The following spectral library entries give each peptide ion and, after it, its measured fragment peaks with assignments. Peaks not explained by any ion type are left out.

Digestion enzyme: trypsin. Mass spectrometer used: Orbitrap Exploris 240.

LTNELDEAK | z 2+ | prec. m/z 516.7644
129.102 23 y1-H2O,
130.087 6 y1-NH3,
147.113 13 y1,
187.144 66 a2,
197.129 7 b2-H2O,
215.139 23 b2,
216.098 7 internal-TN,
218.150 20 y2,
244.093 24 internal-NE,
329.182 15 b3,
345.140 10 internal-TNE,
347.192 16 y3,
444.210 7 y4-H2O,
458.224 13 b4,
575.304 50 y5,
686.336 11 b6,
818.389 100 y7,
901.427 8 y8-H2O,
919.439 57 y8
Probability: 0.99

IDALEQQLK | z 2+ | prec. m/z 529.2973
129.102 46 y1-H2O,
130.086 7 y1-NH3,
147.113 8 y1,
201.123 39 a2,
229.118 100 b2,
242.186 15 y2-H2O,
260.196 10 y2,
272.160 13 a3,
300.155 65 b3,
314.171 18 internal-ALE,
429.196 15 internal-DALE,
442.230 18 internal-ALEQ,
516.313 32 y4,
627.347 13 y5-H2O,
645.357 38 y5,
758.442 23 y6,
829.480 35 y7,
944.507 40 y8
Probability: 0.99